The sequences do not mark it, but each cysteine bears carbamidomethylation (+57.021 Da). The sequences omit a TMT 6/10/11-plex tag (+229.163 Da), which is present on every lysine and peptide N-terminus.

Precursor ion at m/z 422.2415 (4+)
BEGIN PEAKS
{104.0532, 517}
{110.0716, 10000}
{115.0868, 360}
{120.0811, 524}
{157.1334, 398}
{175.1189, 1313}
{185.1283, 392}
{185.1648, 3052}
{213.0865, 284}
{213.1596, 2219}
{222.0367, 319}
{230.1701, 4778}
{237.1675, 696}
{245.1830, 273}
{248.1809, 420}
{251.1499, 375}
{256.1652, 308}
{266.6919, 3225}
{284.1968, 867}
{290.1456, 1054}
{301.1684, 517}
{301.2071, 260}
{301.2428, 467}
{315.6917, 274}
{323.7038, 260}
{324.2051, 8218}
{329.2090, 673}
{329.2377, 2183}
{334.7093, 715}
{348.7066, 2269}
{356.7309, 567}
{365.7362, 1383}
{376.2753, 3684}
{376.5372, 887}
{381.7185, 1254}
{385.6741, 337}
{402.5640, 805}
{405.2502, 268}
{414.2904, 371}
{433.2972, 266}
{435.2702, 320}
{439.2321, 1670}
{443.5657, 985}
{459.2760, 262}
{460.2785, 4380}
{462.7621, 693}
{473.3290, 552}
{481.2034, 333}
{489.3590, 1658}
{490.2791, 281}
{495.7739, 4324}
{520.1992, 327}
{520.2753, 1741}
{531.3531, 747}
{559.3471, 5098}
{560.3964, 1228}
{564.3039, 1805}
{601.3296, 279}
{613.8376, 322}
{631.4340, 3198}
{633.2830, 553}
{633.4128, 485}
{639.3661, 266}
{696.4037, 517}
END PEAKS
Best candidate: VMVHLDDDRK
Assignment confidence: 99%
PTMs: only the fixed ones
Chemical formula: C67[13C]8H126N18[15N]2O21S
Precursor mass error: +1.9 ppm
Bond coverage: 9 of 9
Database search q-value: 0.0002
Measured neutral mass: 1684.937 Da
Fragment assignments: 104.0532 is imm. M | 110.0716 is imm. H | 230.1701 is intact tag | 251.1499 is int(HL) | 266.6919 is y2++ | 301.2428 is a1 | 315.6917 is y3-NH3++ | 324.2051 is y3++ | 329.2377 is b1 | 348.7066 is b4++ | 376.2753 is y1 | 376.5372 is y7+++ | 381.7185 is y4++ | 405.2502 is b5++ | 439.2321 is y5++ | 460.2785 is b2 | 462.7621 is b6++ | 481.2034 is int(HLDD) | 495.7739 is y6++ | 520.2753 is b7++ | 531.3531 is a3 | 559.3471 is b3 | 564.3039 is y7++ | 613.8376 is y8++ | 696.4037 is b4

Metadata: Biological source: Oceanidesulfovibrio marinus. Recorded for this sample: run type: fraction series; strain: CS1; material: cells. For digestion, trypsin was used. Fragmentation: HCD; instrument: Q Exactive Plus.